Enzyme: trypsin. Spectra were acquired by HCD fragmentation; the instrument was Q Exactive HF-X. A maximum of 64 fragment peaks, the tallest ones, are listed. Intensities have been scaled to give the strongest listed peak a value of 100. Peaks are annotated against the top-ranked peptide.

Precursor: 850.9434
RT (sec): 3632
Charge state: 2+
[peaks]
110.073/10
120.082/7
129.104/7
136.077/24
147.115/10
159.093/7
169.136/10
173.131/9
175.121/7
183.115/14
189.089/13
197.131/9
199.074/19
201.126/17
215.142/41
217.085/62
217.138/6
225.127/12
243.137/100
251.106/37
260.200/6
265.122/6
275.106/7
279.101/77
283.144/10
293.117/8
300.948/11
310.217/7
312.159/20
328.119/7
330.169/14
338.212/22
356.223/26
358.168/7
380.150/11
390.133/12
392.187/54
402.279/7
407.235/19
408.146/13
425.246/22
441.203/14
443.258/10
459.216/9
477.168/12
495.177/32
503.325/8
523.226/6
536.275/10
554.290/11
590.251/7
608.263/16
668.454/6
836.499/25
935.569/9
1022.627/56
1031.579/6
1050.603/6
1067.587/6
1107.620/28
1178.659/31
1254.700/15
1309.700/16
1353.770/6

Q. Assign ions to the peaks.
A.
y1-H2O: 129.104
Y immonium: 136.077
y1: 147.115
a2: 251.106
y2: 260.200
b2: 279.101
b3: 392.187
y4: 402.279
y5: 503.325
b4: 523.226
y8: 836.499
y9: 935.569
y10: 1050.603
y11: 1107.620
y12: 1178.659
y13: 1309.700

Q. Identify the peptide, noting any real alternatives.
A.
1) DYLMAGDVGYLTAAIK, confident